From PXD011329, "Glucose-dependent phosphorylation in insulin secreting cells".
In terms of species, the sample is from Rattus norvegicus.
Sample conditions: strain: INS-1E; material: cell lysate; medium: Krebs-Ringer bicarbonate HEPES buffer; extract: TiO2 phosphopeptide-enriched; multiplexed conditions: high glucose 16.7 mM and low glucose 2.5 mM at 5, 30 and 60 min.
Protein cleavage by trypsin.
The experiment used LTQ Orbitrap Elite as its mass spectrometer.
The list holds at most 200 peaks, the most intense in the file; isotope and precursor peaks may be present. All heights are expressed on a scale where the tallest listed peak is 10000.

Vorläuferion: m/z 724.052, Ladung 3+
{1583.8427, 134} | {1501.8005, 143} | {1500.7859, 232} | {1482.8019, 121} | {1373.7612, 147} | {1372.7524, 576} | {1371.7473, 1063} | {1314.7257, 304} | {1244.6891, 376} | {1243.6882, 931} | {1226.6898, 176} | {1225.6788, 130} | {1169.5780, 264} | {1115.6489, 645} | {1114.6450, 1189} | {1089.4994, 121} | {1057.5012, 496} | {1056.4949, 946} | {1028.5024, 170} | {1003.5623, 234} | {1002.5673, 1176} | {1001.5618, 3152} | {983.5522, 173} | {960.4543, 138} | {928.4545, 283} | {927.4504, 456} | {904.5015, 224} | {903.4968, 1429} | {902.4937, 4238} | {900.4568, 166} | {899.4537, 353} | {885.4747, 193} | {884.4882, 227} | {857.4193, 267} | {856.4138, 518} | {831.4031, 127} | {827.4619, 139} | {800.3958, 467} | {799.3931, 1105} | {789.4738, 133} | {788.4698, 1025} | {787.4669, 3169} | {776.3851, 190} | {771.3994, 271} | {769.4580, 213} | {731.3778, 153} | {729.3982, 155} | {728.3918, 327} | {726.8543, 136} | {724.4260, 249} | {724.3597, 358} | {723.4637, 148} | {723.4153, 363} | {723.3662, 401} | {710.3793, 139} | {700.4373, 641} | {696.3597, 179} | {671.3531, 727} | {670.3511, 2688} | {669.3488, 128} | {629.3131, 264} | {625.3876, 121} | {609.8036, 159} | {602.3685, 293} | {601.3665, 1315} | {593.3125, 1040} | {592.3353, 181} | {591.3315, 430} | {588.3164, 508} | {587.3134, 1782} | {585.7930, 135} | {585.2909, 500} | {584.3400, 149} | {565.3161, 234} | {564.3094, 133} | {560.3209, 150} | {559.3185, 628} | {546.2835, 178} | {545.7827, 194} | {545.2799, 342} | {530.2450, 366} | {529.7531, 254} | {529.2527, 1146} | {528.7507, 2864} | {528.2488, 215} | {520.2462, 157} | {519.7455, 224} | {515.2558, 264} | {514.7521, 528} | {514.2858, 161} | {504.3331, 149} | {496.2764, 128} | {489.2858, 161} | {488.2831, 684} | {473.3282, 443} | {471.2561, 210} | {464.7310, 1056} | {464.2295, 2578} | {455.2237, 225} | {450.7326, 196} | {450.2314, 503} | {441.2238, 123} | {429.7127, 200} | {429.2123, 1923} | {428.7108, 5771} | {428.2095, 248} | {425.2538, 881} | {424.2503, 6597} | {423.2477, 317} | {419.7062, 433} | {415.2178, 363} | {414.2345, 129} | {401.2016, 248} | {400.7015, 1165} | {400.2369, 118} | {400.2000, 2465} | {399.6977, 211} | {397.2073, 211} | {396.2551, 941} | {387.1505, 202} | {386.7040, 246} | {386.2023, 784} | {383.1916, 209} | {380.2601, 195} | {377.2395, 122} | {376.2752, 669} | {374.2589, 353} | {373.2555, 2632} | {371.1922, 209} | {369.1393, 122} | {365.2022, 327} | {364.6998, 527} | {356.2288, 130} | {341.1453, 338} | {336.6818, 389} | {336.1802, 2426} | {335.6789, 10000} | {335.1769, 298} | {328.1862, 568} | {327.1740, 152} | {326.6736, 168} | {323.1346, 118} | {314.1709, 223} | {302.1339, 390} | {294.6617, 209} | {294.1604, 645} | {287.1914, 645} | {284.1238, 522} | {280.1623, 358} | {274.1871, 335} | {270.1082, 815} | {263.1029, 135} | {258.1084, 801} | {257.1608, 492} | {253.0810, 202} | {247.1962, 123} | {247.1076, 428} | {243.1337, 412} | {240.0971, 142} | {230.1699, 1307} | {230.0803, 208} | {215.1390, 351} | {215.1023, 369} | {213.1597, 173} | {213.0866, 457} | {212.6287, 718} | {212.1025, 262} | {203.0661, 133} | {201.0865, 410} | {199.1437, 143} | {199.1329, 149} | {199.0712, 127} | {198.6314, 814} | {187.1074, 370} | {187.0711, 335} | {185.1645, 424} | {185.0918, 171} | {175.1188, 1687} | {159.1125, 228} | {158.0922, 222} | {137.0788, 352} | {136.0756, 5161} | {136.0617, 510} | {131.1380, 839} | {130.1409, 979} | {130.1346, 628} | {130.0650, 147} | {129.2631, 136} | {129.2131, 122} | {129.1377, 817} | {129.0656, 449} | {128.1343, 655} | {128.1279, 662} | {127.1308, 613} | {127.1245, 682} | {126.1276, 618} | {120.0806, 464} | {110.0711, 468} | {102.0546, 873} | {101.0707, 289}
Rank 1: [+229.1629]-GHYT[-18.0106]EGAELVDSVLDVVR, 0.90
Formula: C93[13C]4H153N24[15N]O31 | Theoretical neutral mass: 2169.1269 Da | Residues the ladder does not order: none
Interpreted peaks: 101.0707 -> int(GA-CO); 102.0546 -> Imm-E; 110.0711 -> Imm-H; 126.1276 -> reporter; 127.1245 -> reporter; 127.1308 -> reporter; 128.1279 -> reporter; 128.1343 -> reporter; 129.0656 -> int(GA); 129.1377 -> reporter; 130.1346 -> reporter; 130.1409 -> reporter; 131.1380 -> reporter; 136.0756 -> Imm-Y; 137.0788 -> Imm-Y isotope; 158.0922 -> y1-NH3+; 159.1125 -> int(SV-CO); 175.1188 -> y1+; 185.0918 -> int(T[-18.0106]E-CO); 185.1645 -> int(LV-CO); 187.0711 -> int(EG); 187.1074 -> int(SV); 199.1437 -> int(VV); 201.0865 -> int(AE); 203.0661 -> int(DS); 212.6287 -> b2++; 213.0866 -> int(T[-18.0106]E); 213.1597 -> int(LV); 215.1023 -> int(VD); 215.1390 -> int(EL-CO); 230.1699 -> intact tag; 240.0971 -> int(EGA-H2O); 243.1337 -> int(EL); 247.1076 -> int(YT[-18.0106]); 257.1608 -> y2-NH3+; 258.1084 -> int(EGA); 270.1082 -> int(T[-18.0106]EG); 274.1871 -> y2+; 284.1238 -> int(VDS-H2O); 287.1914 -> b1+; 294.1604 -> b3++; 294.6617 -> b3++ isotope; 302.1339 -> int(VDS); 314.1709 -> int(AEL); 326.6736 -> b4-H2O++; 328.1862 -> int(LVD); 335.6789 -> b4++; 336.1802 -> b4++ isotope; 336.6818 -> b4++ 2nd isotope; 341.1453 -> int(T[-18.0106]EGA); 356.2288 -> y3-NH3+; 371.1922 -> int(GAEL); 373.2555 -> y3+; 374.2589 -> y3+ isotope; 387.1505 -> int(EGAE); 396.2551 -> a2+; 400.2000 -> b5++; 400.7015 -> b5++ isotope; 401.2016 -> int(VDSV); 415.2178 -> int(LVDS); 419.7062 -> b6-H2O++; 424.2503 -> b2+; 425.2538 -> b2+ isotope; 428.7108 -> b6++; 429.2123 -> b6++ isotope; 429.7127 -> b6++ 2nd isotope; 455.2237 -> b7-H2O++; 464.2295 -> b7++; 464.7310 -> b7++ isotope; 471.2561 -> y4-NH3+; 488.2831 -> y4+; 489.2858 -> y4+ isotope; 519.7455 -> b8-H2O++; 520.2462 -> b8-H2O++ isotope; 528.7507 -> b8++; 529.2527 -> b8++ isotope; 529.7531 -> b8++ 2nd isotope; 559.3185 -> a3+; 560.3209 -> a3+ isotope; 584.3400 -> y5-NH3+; 585.2909 -> b9++; 585.7930 -> b9++ isotope; 587.3134 -> b3+; 588.3164 -> b3+ isotope; 601.3665 -> y5+; 602.3685 -> y5+ isotope; 670.3511 -> b4+; 671.3531 -> b4+ isotope; 700.4373 -> y6+; 726.8543 -> b12-H2O++; 769.4580 -> y7-H2O+; 771.3994 -> a5+; 776.3851 -> b13-H2O++; 787.4669 -> y7+; 788.4698 -> y7+ isotope; 789.4738 -> y7+ 2nd isotope; 799.3931 -> b5+; 800.3958 -> b5+ isotope; 856.4138 -> b6+; 857.4193 -> b6+ isotope; 884.4882 -> y8-H2O+; 885.4747 -> y8-NH3+; 899.4537 -> b15++; 902.4937 -> y8+; 903.4968 -> y8+ isotope; 904.5015 -> y8+ 2nd isotope; 927.4504 -> b7+; 928.4545 -> b7+ isotope; 983.5522 -> y9-H2O+; 1001.5618 -> y9+; 1002.5673 -> y9+ isotope; 1003.5623 -> y9+ 2nd isotope; 1028.5024 -> a8+; 1056.4949 -> b8+; 1057.5012 -> b8+ isotope; 1114.6450 -> y10+; 1115.6489 -> y10+ isotope; 1169.5780 -> b9+; 1225.6788 -> y11-H2O+; 1226.6898 -> y11-H2O+ isotope; 1243.6882 -> y11+; 1244.6891 -> y11+ isotope; 1314.7257 -> y12+; 1371.7473 -> y13+; 1372.7524 -> y13+ isotope; 1373.7612 -> y13+ 2nd isotope; 1500.7859 -> y14+; 1501.8005 -> y14+ isotope